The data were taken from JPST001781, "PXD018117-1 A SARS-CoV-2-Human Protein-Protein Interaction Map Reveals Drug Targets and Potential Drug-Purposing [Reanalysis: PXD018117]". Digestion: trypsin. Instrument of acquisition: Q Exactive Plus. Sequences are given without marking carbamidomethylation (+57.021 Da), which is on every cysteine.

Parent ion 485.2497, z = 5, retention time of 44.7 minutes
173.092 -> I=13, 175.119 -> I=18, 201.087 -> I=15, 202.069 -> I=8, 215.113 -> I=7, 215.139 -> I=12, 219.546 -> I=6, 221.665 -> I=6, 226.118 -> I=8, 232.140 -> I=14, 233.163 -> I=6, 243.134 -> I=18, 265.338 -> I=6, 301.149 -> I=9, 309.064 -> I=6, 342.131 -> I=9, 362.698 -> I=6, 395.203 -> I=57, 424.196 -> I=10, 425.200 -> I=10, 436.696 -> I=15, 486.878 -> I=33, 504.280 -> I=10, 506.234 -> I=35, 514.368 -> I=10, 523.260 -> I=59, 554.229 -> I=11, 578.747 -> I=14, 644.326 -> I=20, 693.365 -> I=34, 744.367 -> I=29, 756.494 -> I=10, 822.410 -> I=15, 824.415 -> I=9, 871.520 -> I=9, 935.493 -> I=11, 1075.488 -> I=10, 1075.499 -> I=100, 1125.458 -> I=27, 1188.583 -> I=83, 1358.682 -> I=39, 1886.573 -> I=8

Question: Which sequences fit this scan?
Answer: TAPHGHVM[Oxidation]VELVAELEGIQYGR (almost certain, 98%)

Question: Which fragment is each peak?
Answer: 175.119 [y1], 232.140 [y2], 395.203 [y3], 523.260 [y4], 693.365 [y6], 822.410 [y7], 935.493 [y8], 173.092 [b2], 301.149 [b6++], 424.196 [b8++], 1075.499 [b10], 1188.583 [b11], 644.326 [b12++], 1358.682 [b13], 744.367 [b14++], 215.113 [y2-NH3], 506.234 [y4-NH3], 201.087 [int. AE], 215.139 [int. EL-CO], 243.134 [int. EL]

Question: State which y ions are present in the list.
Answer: y1, y2, y3, y4, y6, y7 and y8.